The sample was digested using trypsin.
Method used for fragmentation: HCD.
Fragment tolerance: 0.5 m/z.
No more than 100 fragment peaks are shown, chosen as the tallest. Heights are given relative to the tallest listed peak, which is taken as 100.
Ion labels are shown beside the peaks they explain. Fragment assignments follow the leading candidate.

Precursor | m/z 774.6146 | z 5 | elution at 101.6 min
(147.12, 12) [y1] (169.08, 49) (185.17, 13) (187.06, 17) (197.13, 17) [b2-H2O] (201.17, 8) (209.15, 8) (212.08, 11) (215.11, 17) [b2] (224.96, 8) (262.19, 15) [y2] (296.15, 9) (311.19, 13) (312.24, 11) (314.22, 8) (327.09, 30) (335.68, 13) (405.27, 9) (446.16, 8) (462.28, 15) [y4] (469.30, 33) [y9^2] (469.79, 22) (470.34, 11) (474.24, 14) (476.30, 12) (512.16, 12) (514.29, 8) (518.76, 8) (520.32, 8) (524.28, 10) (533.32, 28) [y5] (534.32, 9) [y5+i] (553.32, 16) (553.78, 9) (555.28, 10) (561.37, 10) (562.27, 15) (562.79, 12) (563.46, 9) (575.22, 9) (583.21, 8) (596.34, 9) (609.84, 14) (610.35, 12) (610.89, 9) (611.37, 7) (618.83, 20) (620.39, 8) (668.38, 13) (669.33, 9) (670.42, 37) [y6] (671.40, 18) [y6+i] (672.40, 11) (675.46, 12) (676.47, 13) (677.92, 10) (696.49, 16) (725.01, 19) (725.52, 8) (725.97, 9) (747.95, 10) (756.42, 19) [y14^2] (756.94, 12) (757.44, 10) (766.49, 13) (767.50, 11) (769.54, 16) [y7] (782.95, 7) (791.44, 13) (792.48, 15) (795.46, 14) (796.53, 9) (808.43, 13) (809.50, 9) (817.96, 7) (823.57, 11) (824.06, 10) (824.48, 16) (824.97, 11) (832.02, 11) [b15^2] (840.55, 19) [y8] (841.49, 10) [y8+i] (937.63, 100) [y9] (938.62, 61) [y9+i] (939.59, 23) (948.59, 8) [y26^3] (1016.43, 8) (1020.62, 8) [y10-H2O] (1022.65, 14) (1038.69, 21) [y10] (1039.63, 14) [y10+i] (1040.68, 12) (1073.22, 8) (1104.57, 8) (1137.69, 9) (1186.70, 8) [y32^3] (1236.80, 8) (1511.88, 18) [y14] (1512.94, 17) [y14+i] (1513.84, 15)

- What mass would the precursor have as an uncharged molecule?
  3868.037 Da, calculated as (m/z − 1.00728) × 5.

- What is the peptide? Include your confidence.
  #1 VDPVNFKLLSHSLLVTLAC(cam)HLPNDFTPAVHASLDK: 99%